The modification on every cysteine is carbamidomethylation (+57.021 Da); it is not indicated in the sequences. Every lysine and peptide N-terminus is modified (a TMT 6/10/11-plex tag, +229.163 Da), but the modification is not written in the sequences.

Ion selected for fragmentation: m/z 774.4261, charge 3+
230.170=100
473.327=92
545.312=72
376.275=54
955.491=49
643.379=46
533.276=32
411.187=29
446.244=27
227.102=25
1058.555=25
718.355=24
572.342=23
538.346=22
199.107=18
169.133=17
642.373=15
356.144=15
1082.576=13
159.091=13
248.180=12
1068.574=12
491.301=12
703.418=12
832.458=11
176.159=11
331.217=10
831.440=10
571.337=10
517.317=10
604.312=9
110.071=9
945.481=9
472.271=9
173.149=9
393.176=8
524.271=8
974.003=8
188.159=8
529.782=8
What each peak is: y1 = 376.275; y2 = 491.301; y5^2 = 538.346; b1 = 331.217; b3 = 533.276; b4 = 604.312; b5 = 718.355; b6 = 831.440; b7 = 945.481; imm. W = 159.091; cleaved tag = 230.170
Peptide candidates:
* TSDANINWN(deam)NLKDK	85%
* TSDANINWNN(deam)LKDK	5%
Precursor error: -2.9 ppm
Matched intensity: 33%
Cleavages seen: 9 of 13
From protein: Serotransferrin (TF, Q29443)
Measured neutral mass: 2320.256 Da

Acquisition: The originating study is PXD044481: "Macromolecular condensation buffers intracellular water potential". Species sampled: Mus musculus. Conditions of this sample: material: primary lung fibroblasts; tmt channels: control, hypoosmotic, hyperosmotic, low temperature, high temperature (duplicates) mixed in one run. The protease used was trypsin. Acquisition: HCD on Q Exactive.